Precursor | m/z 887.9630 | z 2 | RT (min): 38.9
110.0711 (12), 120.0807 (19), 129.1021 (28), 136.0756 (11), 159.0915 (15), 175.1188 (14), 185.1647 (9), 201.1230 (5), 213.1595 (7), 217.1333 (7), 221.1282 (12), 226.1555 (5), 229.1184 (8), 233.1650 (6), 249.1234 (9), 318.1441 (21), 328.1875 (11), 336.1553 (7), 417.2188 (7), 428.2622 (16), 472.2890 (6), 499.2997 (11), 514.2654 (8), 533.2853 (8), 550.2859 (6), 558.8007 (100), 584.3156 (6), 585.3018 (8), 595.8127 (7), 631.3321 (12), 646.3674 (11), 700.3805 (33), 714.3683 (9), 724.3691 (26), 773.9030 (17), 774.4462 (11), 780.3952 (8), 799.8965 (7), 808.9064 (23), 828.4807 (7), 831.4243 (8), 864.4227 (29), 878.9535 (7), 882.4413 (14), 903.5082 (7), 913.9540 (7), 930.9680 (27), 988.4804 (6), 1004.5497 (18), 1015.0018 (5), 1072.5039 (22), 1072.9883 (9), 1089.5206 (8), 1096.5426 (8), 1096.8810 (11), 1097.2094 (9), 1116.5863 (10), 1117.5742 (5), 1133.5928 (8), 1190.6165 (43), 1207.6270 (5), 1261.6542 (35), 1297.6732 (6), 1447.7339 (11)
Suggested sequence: LDVWAGETEKFAPGVR (0.99)
Formula: C81H123N21O24; Monoisotopic mass: 1773.9050 Da; Precursor mass error: +3.6 ppm; Backbone bonds with an ion: 12 of 15; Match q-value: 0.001; Species: Akkermansia muciniphila; Neutral mass: 1773.911 Da; Termini: one end was not made by the enzyme; Residues whose order the peaks leave open: E9-K10, P13-V15
Peak labels:
120.08	imm F
159.09	imm W
175.12	y1
201.12	a2
229.12	b2
328.19	b3
428.26	y4
499.30	y5
514.27	b4
585.30	b5
595.81	y11^2
631.33	y12^2
646.37	y6
724.37	y13^2
773.90	y14^2
831.42	y15^2
878.95	precursor-H2O^2
903.51	y8
1004.55	y9
1133.59	y10
1190.62	y11
1261.65	y12
1447.73	y13

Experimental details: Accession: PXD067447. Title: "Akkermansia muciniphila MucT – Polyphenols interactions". This sample is of Akkermansia muciniphila ATCC BAA-835 origin. Conditions of this sample: strain: MucT (ATCC BAA-835); material: cells; medium: basal medium; treatment: vehicle control; time: 21 h. Digest: trypsin. Fragmentation by HCD; spectra measured on Orbitrap Exploris 480.